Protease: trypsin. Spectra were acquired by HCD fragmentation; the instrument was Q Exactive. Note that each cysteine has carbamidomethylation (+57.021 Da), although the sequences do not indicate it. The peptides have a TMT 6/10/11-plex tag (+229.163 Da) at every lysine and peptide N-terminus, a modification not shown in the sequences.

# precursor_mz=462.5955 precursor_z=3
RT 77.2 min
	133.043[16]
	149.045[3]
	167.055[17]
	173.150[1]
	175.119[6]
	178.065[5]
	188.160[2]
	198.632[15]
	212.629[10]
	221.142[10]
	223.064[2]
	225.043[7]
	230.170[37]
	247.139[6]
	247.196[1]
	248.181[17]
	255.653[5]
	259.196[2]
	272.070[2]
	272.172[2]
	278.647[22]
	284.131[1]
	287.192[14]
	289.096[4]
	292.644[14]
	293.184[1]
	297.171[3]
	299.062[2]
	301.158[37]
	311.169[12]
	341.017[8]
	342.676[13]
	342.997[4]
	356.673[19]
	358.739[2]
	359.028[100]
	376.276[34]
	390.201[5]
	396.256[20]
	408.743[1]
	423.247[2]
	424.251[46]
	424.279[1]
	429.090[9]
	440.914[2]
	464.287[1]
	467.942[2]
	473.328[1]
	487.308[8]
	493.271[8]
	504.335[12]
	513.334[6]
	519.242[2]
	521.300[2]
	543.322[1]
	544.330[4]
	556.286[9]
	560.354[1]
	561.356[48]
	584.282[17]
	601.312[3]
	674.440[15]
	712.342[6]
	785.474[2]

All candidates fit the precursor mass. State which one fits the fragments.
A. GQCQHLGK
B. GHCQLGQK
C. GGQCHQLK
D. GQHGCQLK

GHCQLGQK, labeled B. b and y ions matched to peaks: 2 for A, 11 for B, 2 for C and 2 for D.

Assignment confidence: secure
Peak assignments:
133.043 → immonium C(cam)
212.629 → b2 2+
230.170 → tag ion
259.196 → a1
287.192 → b1
289.096 → internal CQ
292.644 → b3 2+
356.673 → b4 2+
376.276 → y1
396.256 → a2
424.251 → b2
487.308 → y2-NH3
504.335 → y2
544.330 → y3-NH3
556.286 → a3
561.356 → y3
584.282 → b3
674.440 → y4
712.342 → b4
785.474 → y5-NH3